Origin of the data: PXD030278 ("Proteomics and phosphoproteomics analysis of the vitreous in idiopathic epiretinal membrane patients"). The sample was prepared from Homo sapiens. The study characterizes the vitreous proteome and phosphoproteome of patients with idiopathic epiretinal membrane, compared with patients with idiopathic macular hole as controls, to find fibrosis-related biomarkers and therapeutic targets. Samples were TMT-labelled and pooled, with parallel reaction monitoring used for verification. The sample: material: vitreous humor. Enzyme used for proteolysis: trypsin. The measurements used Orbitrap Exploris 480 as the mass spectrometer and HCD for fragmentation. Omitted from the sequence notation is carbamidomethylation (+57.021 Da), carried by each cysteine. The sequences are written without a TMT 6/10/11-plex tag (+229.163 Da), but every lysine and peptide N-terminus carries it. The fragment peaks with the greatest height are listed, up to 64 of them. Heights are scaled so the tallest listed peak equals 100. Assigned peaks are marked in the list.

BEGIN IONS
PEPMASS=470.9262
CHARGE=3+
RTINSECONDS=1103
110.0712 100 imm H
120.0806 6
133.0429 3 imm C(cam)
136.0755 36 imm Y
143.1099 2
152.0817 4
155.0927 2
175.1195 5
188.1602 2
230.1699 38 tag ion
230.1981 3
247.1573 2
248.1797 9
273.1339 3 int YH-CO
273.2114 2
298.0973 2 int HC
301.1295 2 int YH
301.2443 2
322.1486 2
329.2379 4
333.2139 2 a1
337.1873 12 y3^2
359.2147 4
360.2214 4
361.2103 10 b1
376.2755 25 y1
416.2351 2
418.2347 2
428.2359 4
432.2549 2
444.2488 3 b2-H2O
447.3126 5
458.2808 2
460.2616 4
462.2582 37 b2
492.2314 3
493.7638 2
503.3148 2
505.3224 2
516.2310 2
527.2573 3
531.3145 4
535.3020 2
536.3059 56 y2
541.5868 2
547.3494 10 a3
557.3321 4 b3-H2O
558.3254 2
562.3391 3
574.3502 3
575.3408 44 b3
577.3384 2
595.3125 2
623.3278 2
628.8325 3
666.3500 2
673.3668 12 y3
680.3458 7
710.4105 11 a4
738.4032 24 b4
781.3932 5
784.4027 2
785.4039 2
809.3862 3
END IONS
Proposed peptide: MTLYHCK
ID confidence: high, 99%
Formula: C57[13C]8H105N13[15N]2O15S2 | Monoisotopic mass: 1409.7565 Da | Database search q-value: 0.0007 | Protein's organism: Homo sapiens | Order not shown by the fragments: none